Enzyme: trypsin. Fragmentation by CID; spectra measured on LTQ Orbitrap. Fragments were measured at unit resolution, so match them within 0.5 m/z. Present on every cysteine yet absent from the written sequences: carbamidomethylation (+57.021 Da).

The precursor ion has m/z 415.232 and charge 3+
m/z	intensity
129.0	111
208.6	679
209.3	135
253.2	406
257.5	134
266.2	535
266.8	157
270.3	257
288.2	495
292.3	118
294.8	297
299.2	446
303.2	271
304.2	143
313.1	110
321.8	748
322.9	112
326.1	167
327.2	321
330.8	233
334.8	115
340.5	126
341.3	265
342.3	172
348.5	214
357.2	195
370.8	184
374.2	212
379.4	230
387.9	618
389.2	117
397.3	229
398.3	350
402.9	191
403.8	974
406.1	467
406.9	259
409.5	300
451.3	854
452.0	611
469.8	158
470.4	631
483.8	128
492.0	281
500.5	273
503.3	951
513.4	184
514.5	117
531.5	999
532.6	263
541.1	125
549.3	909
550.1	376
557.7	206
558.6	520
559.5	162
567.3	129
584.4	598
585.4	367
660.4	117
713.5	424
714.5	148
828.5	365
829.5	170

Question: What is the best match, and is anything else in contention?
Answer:
* LRAENEDLRK - 99%

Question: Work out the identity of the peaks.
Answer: {"270.3": "b2", "303.2": "y2", "330.8": "y5²⁺", "341.3": "b3", "348.5": "b6-H2O²⁺", "387.9": "y6²⁺", "409.5": "parent-H2O³⁺", "470.4": "b4", "513.4": "y4-H2O", "531.5": "y4", "532.6": "y4 isotope", "549.3": "b9²⁺", "584.4": "b5", "660.4": "y5", "713.5": "b6", "714.5": "b6 isotope", "828.5": "b7", "829.5": "b7 isotope"}

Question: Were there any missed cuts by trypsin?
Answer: 2 left uncut: after R2 and R9.

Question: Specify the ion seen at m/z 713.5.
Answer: Peak m/z 713.5 -> b6: the first 6 residues (LRAENE), charge 1+.

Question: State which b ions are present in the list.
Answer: b2, b3, b4, b5, b6, b7 and b9.

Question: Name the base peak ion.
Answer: m/z 531.5 is identified as y4, representing the last 4 residues (DLRK), charge 1+.